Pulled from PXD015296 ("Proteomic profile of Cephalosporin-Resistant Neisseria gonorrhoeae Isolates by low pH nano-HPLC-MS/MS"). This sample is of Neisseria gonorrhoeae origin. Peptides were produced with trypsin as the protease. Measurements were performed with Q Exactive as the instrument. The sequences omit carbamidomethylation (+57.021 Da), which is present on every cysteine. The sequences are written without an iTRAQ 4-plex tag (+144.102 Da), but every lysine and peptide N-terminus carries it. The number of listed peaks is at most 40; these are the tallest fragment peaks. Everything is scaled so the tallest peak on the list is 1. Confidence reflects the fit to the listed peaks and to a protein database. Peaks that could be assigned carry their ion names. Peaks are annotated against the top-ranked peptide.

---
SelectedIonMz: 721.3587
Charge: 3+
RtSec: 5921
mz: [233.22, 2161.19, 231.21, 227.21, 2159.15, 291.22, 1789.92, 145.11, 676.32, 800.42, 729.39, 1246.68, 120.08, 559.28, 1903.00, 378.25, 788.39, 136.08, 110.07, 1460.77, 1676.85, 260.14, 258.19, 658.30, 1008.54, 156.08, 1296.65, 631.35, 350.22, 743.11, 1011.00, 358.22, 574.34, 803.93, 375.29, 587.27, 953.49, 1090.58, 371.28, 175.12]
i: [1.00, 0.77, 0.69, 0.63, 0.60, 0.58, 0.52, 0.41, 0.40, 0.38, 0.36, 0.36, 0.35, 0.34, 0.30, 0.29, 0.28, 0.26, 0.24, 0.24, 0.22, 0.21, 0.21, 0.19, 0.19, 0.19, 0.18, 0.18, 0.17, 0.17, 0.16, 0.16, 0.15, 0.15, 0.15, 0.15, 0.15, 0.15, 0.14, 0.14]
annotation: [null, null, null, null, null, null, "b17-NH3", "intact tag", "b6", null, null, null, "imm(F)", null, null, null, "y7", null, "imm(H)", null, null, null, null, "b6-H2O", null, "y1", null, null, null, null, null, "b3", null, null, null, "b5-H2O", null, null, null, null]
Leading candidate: AAACSALTDAGQITAFIEAH
Confidence in the match: uncertain
Lower-ranked matches: none found
Observed mass: 2161.054 Da